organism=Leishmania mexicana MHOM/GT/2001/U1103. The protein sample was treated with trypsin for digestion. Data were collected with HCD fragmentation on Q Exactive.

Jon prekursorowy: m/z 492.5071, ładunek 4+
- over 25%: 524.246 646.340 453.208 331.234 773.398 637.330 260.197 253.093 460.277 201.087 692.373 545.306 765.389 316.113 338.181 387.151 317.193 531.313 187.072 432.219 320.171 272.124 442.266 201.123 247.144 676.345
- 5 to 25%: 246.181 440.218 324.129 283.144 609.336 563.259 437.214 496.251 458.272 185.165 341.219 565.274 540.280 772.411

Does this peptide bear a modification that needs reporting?
None to report.

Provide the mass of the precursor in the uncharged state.
It is 1965.999 Da, since (m/z − 1.00728) × 4 gives that value.

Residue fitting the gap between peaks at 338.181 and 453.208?
Delta = 115.027; match: aspartate (D) (residue mass 115.027).

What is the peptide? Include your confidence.
1) SLHDAIQKADLEDAEALK (confidence 99%)

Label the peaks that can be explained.
187.072 [internal DA], 201.087 [internal AE], 201.123 [b2], 253.093 [internal HD], 260.197 [y2], 272.124 [internal AEA], 316.113 [internal EDA], 320.171 [b3-H2O], 324.129 [internal HDA], 331.234 [y3], 338.181 [b3], 387.151 [internal DAEA], 437.214 [internal LHDA], 442.266 [y4-H2O], 453.208 [b4], 460.277 [y4], 496.251 [a5], 524.246 [b5], 531.313 [y5], 540.280 [b10^2+], 609.336 [a6], 637.330 [b6], 646.340 [y6], 765.389 [b7]